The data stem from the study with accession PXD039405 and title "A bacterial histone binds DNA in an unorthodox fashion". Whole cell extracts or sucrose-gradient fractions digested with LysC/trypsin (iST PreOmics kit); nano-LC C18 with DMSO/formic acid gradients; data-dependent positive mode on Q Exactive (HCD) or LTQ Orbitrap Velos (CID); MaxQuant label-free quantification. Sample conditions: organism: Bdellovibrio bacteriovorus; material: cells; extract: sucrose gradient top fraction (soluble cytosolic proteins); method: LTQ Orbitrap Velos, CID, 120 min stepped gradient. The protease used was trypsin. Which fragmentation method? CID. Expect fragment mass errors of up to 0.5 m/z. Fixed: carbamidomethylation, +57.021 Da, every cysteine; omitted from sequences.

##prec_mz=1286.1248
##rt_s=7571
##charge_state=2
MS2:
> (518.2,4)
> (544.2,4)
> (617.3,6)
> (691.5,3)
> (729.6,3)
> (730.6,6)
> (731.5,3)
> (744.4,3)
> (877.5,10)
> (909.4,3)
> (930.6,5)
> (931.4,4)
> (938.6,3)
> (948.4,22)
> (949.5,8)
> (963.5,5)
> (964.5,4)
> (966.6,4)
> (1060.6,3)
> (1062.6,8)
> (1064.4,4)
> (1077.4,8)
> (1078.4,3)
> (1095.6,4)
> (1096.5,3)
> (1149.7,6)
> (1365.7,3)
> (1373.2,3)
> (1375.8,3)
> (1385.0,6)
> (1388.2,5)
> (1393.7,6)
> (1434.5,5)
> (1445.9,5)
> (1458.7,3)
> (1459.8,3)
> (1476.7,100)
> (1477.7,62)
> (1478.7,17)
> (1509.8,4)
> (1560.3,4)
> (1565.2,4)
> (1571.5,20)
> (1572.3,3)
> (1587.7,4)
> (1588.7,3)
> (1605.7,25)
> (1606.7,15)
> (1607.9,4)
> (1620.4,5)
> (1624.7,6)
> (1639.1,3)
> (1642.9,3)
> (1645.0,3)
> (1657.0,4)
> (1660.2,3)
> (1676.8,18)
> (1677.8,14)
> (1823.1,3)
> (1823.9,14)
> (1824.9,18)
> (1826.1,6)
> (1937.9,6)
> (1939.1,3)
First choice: SVSFDVIFAEPETSNPQADTAFAK - 0.90
Formula: C115H171N27O40
From protein: Adenylate/guanylate cyclase domain-containing protein (B9G79_06105, A0A1Z3N6U3)
Protein positions: 106-129
Species: Bdellovibrio bacteriovorus
Measured neutral mass: 2570.235 Da
Peak identities: 1062.6 (y10), 1476.7 (y14), 1605.7 (y15 +E), 1676.8 (y16 +A), 1823.9 (y17 +F), 966.6 (b9), 1095.6 (b10 +E), 1509.8 (b14), 1458.7 (y14-H2O), 1587.7 (y15-H2O), 518.2 (b5-H2O), 617.3 (b6-H2O), 877.5 (b8-H2O), 1077.4 (b10-H2O), 938.6 (a9), 948.4 (y9 or b9-H2O), 1078.4 (b10-H2O isotope), 1096.5 (b10 isotope), 1459.8 (y14-H2O isotope), 1477.7 (y14 isotope), 1677.8 (y16 isotope), 1824.9 (y17 isotope)